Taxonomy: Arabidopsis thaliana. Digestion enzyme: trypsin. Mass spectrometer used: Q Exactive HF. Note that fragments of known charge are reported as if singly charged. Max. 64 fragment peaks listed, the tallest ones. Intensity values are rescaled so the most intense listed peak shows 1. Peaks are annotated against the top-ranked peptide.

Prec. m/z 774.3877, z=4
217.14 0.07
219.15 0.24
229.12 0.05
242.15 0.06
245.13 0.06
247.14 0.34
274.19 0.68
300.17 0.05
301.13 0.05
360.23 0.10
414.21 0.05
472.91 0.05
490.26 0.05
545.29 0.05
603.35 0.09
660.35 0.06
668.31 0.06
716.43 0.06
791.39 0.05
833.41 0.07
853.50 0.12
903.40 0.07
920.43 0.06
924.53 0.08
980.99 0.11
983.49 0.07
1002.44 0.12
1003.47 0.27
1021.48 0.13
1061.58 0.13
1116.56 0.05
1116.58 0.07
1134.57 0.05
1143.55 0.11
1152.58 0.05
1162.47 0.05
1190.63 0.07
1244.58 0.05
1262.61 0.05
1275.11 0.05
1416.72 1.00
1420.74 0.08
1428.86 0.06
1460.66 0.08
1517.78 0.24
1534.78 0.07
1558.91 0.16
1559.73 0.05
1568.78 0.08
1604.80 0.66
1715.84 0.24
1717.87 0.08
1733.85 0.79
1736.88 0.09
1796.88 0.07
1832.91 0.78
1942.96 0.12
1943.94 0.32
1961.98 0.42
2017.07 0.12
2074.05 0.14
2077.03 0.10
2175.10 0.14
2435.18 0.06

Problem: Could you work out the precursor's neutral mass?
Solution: From (m/z − 1.00728) × 4 we get 3093.522 Da.

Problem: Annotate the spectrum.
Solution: a2 at 219.15; int. VE at 229.12; int. LQ at 242.15; b2 at 247.14; y2 at 274.19; int. IW at 300.17; int. WN at 301.13; b3 at 360.23; int. IWN at 414.21; y12+++ at 472.91; y4 at 490.26; y5 at 603.35; b5 at 660.35; y6 at 716.43; b6 at 791.39; y7 at 853.50; b7-NH3 at 903.40; b7 at 920.43; y8 at 924.53; y17++ at 980.99; b8-H2O at 1003.47; b8 at 1021.48; y9 at 1061.58; b9-H2O at 1116.56; b9 at 1134.57; y20++ at 1152.58; y10 at 1190.63; b10 at 1262.61; y22++ at 1275.11; y12 at 1416.72; y13 at 1517.78; y14 at 1604.80; y15-H2O at 1715.84; y15 at 1733.85; y16 at 1832.91; y17-H2O at 1942.96; y17-NH3 at 1943.94; y18 at 2074.05; y19 at 2175.10; y21 at 2435.18

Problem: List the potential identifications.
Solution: {"VFIWNMETLQVESTPEEHAHIITDVR": "99%"}

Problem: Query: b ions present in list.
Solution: b2, b3, b5, b6, b7, b8, b9 and b10.

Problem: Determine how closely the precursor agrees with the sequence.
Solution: Calculation gives m/z 774.3880, hence an error of -0.4 ppm.